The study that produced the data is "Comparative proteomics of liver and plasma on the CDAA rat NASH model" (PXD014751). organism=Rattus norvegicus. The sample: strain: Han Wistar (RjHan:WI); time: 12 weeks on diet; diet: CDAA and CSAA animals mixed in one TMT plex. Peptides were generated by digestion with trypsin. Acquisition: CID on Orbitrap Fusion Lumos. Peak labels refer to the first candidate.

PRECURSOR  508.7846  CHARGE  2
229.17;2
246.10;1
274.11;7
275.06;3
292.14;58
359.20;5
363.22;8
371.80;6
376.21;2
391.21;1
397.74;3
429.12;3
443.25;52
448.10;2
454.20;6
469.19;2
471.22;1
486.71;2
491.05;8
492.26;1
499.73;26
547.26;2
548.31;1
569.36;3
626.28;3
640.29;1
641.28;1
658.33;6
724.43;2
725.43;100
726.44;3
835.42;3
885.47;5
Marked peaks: y2 = 292.14 | y3 = 391.21 | y6 = 658.33 | b1 = 359.20 | b3 = 569.36 | b5 = 725.43 | b6 = 885.47
Peptide matches:
#1 [+229.1629]-EPLGVC[+57.0215]L (prob. 98%)
Formula: C42[13C]4H78N9[15N]O13S
Calculated monoisotopic mass: 1015.5575 Da
Share of listed intensity explained: 54%
Cleavages seen: 5 of 6
Protein's organism: Rattus norvegicus
Measured neutral mass: 1015.555 Da
Termini: one end was not made by the enzyme
Order not fixed by the main ion series: P2-L3